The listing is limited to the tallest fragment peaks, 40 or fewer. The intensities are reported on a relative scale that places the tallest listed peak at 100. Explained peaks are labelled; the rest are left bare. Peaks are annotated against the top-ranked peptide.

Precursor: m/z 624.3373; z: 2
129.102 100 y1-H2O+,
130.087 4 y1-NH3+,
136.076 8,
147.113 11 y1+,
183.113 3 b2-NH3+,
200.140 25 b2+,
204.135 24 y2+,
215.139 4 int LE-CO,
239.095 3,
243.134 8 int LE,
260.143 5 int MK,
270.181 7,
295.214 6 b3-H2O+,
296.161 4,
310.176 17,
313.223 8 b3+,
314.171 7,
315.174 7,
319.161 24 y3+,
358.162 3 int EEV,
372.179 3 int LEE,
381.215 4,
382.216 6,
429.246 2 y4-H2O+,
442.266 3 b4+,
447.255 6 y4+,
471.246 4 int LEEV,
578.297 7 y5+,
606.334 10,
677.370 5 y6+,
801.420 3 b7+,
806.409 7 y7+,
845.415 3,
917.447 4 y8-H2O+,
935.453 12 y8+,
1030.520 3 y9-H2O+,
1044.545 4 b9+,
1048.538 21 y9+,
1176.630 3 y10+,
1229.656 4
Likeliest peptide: AKLEEVMKN(+0.98)GK
Confidence: very high, 99%
Formula: C53H94N14O18S
Calculated mass: 1246.6591 Da
Backbone bonds with an ion: 10 of 10
Measured neutral mass: 1246.660 Da
Order taken from the database: none

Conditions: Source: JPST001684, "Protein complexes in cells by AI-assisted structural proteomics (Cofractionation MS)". The origin of the sample is Bacillus subtilis subsp. subtilis str. 168. Sample details: strain: 168. The protease used was trypsin. Note that the instrument was Q Exactive.